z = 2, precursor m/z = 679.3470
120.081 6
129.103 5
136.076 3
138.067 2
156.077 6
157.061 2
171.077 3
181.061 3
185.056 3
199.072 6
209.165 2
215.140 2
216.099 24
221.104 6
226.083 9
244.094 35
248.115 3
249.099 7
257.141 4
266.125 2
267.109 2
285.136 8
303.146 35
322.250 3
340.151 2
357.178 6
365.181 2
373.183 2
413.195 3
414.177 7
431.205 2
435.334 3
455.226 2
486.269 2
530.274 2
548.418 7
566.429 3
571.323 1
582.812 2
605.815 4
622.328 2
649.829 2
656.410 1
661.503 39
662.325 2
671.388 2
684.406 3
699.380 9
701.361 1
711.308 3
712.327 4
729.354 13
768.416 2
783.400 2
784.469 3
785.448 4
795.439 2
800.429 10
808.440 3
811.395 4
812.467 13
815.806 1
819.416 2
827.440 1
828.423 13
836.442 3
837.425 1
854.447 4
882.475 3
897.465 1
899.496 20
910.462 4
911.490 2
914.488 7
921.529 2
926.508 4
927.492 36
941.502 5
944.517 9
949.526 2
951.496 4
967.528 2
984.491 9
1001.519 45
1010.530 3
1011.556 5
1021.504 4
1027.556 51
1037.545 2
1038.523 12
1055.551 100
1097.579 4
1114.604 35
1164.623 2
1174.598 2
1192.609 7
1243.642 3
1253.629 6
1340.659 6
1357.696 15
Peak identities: 120.081 is imm(F), 216.099 is a2, 226.083 is b2-H2O, 244.094 is b2, 266.125 is int(QH), 285.136 is y2-H2O, 303.146 is y2, 340.151 is b3-NH3, 357.178 is b3, 365.181 is b6^2, 373.183 is int(SER), 413.195 is y3-H2O, 414.177 is y3-NH3, 431.205 is y3, 486.269 is int(ISER), 530.274 is y4, 622.328 is y10^2, 701.361 is a6, 712.327 is b6-NH3, 729.354 is b6, 768.416 is y6-NH3, 785.448 is y6, 800.429 is a7, 811.395 is b7-NH3, 828.423 is b7, 897.465 is y7-NH3, 899.496 is a8, 910.462 is b8-NH3, 914.488 is y7, 927.492 is b8, 984.491 is y8-NH3, 1001.519 is y8, 1027.556 is a9, 1037.545 is b9-H2O, 1038.523 is b9-NH3, 1055.551 is b9, 1097.579 is y9-NH3, 1114.604 is y9, 1164.623 is a10, 1174.598 is b10-H2O, 1192.609 is b10, 1243.642 is y10, 1357.696 is p
Proposed sequence: NEISERVVQHF
Match confidence: 99%
Molecular formula: C59H92N18O19
Calculated mass: 1356.6786 Da
Error: +0.6 ppm
Bond coverage: 10 of 10
From protein: Inositol 1,4,5-trisphosphate-gated calcium channel ITPR2 (ITPR2, Q14571)
Protein positions: 1286-1296
Species: Homo sapiens
Neutral mass: 1356.679 Da

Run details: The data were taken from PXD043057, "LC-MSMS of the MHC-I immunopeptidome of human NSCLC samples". The sample was obtained from Homo sapiens. The sample: material: lung tumor tissue; clinical group: non-small cell lung carcinoma; extract: MHC class I immunoprecipitation (W6/32), eluted peptides. Note that the peptides were measured with no protease digestion. Measured on orbitrap.